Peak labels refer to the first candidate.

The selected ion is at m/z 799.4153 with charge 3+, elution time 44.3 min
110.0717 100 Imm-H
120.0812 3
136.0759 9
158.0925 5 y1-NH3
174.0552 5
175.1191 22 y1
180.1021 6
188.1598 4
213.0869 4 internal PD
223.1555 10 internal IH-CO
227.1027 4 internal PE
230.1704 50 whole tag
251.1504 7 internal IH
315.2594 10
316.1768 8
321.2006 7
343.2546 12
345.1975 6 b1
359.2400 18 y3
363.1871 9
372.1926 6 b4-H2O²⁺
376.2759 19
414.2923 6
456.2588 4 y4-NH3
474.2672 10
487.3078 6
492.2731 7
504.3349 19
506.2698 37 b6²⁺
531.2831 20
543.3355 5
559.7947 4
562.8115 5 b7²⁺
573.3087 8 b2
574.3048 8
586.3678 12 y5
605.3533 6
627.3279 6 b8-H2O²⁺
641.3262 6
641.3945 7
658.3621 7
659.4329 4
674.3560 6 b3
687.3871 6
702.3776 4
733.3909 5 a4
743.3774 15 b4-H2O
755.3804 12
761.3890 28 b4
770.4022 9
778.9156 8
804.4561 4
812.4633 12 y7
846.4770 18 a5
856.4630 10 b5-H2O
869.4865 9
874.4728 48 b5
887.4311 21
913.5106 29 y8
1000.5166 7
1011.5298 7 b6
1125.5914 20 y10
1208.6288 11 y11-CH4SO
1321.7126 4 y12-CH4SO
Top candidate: (+229.16)-DK(+100.02)TSIHIM(+15.99)PDTPEINLAR
Confidence in the match: 0.90
Next best: -
Mods: a TMT 6/10/11-plex tag on the N-terminus, succinylation on K2 and oxidation on M8; Calculated monoisotopic mass: 2395.2256 Da; Precursor error: -0.6 ppm; Explained intensity: 64%; Backbone bonds with an ion: 13 of 17; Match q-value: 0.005; Source protein: Nebulin (Neb, A0A571BF58); Neutral mass: 2395.224 Da; Stretches of unproven order: P9-D10, P12-E13, I14-N15, L16-A17

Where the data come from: The origin of the sample is Mus musculus. Proteins were proteolysed with trypsin. Spectra were acquired by HCD fragmentation; the instrument was Q Exactive.